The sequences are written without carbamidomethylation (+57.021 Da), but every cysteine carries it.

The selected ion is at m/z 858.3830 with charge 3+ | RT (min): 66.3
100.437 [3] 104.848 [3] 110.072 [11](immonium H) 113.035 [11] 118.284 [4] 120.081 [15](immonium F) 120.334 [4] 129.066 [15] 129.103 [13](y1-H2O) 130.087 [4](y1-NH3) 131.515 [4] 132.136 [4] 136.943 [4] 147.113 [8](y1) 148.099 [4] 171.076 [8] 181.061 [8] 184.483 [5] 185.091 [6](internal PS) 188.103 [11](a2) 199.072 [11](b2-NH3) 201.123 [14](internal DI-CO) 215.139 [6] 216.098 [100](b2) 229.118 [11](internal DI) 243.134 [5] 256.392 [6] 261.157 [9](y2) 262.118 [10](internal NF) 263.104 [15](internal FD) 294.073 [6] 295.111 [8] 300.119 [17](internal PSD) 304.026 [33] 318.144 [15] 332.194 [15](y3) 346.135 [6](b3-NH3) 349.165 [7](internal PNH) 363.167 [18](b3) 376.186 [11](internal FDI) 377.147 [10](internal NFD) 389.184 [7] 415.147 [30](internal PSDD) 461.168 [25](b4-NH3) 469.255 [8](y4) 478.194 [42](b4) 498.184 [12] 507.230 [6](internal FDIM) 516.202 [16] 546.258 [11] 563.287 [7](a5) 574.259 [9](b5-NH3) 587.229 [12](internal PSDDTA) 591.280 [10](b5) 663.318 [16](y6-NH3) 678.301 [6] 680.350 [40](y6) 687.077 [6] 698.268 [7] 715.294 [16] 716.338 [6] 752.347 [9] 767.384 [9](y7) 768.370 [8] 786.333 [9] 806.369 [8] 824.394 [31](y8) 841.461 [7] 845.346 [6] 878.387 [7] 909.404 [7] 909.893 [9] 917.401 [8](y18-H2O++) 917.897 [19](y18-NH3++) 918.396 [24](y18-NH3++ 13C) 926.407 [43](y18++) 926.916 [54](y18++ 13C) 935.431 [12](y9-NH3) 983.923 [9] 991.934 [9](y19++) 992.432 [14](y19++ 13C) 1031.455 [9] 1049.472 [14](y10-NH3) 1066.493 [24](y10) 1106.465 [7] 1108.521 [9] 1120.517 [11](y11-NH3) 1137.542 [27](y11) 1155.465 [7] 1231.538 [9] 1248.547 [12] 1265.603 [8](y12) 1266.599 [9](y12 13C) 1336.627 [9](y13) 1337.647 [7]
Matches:
  TNFDIMPSDDTAQANQGSPNHANK (0.99)
PTMs: none
Backbone bonds with an ion: 16 of 23
Protein: Lysine--tRNA ligase (lysS, A0AAI8MIZ1)
Residues: 501-524
Organism: Helicobacter cinaedi
Observed mass: 2572.127 Da

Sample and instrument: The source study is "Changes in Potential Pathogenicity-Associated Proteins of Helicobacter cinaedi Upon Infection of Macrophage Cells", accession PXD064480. Sample from Helicobacter cinaedi CCUG 18818 = ATCC BAA-847. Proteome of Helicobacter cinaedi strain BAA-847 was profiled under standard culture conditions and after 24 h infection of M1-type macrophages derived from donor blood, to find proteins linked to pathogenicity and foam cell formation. Experimental condition: strain: ATCC BAA-847. Digestion: trypsin. Spectrometer: Q Exactive HF.